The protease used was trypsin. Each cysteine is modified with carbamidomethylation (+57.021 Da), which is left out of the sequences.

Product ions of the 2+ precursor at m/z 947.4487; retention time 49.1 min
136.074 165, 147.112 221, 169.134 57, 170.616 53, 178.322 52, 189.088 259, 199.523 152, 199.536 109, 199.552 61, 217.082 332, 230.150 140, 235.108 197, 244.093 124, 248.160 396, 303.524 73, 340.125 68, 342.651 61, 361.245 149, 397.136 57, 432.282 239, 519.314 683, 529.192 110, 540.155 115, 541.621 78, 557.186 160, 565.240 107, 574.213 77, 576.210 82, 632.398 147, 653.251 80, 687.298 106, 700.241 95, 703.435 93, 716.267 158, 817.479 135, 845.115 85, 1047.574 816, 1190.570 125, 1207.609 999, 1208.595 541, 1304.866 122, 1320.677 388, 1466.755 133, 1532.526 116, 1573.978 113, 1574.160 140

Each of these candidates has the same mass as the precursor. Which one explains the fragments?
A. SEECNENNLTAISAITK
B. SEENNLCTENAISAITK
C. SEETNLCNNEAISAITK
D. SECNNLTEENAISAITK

(B)
How many b and y ions does each candidate match? 8 for A, 14 for B, 8 for C and 9 for D.

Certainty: very strong, 99%
Fragment assignments:
mz,ion
147.112,y1
248.160,y2
361.245,y3
432.282,y4
519.314,y5
632.398,y6
703.435,y7
817.479,y8
1047.574,y10
1207.609,y11
1320.677,y12
217.082,b2
574.213,b5
687.298,b6
230.150,y2-H2O
1190.570,y11-NH3
557.186,b5-NH3
189.088,a2
244.093,int EN